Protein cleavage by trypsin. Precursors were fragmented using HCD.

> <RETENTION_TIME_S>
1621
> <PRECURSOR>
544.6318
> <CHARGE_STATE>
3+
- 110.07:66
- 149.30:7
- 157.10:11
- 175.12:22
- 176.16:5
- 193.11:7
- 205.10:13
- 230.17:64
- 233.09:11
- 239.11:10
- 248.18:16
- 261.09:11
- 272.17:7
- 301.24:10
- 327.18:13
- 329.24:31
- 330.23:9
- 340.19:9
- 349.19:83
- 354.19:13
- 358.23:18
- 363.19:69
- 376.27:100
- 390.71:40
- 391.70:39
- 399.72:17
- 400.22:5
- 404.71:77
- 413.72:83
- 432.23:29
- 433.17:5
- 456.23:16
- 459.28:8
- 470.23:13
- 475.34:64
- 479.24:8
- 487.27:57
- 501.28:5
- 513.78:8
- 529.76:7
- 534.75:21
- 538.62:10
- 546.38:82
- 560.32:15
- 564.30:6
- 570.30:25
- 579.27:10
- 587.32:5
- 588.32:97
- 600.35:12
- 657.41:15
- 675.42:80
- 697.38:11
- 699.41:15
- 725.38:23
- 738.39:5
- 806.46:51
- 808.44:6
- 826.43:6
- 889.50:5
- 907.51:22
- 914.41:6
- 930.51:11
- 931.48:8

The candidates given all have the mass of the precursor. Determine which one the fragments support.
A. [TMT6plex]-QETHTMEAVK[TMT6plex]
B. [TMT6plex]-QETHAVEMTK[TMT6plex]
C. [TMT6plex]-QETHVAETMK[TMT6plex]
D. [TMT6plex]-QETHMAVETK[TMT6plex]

Which one? A, [TMT6plex]-QETHTMEAVK[TMT6plex].

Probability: 99%
Assignments:
110.07,imm(H)
205.10,internal-TM-CO
230.17,whole tag
233.09,internal-TM
239.11,internal-TH
261.09,internal-ME
330.23,a1
354.19,b4-H2O(2+)
358.23,b1
363.19,b4(2+)
376.27,y1
404.71,b5-H2O(2+)
413.72,b5(2+)
433.17,internal-TMEA
459.28,a2
470.23,b6-H2O(2+)
475.34,y2
479.24,b6(2+)
487.27,b2
513.78,y7-H2O(2+)
534.75,b7-H2O(2+)
538.62,precursor-H2O(3+)
546.38,y3
560.32,a3
564.30,y8-H2O(2+)
579.27,b8(2+)
588.32,b3
657.41,y4-H2O
675.42,y4
697.38,a4
725.38,b4
806.46,y5
826.43,b5
889.50,y6-H2O
907.51,y6